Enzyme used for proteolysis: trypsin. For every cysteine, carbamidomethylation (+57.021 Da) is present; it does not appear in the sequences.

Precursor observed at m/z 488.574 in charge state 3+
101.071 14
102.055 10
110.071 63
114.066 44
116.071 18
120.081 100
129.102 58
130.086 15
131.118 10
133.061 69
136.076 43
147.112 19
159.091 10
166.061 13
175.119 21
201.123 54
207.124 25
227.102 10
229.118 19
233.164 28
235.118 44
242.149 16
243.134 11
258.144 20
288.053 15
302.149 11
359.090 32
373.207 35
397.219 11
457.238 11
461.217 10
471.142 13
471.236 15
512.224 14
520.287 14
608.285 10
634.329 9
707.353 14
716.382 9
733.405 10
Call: KNAM(ox)FVPHYNLN
Certainty: 85%
Chemical formula: C66H98N18O18S | Calculated monoisotopic mass: 1462.7027 Da | Intensity explained: 38% | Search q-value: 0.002 | Peptide ends: one end was not made by the enzyme | Order not shown by the fragments: K1-M4, P7-H8, Y9-L11
Fragment ions:
101.071 14 unknown
102.055 10 unknown
110.071 63 imm H
114.066 44 unknown
116.071 18 unknown
120.081 100 imm F
129.102 58 unknown
130.086 15 unknown
131.118 10 unknown
133.061 69 y1
136.076 43 imm Y
147.112 19 unknown
159.091 10 unknown
166.061 13 unknown
175.119 21 unknown
201.123 54 unknown
207.124 25 unknown
227.102 10 unknown
229.118 19 y2-NH3
233.164 28 unknown
235.118 44 unknown
242.149 16 unknown
243.134 11 unknown
258.144 20 unknown
288.053 15 unknown
302.149 11 unknown
359.090 32 unknown
373.207 35 unknown
397.219 11 b4-CH4SO
457.238 11 unknown
461.217 10 b4
471.142 13 unknown
471.236 15 b8^2
512.224 14 int(PHYN)
520.287 14 unknown
608.285 10 b5
634.329 9 unknown
707.353 14 b6
716.382 9 unknown
733.405 10 unknown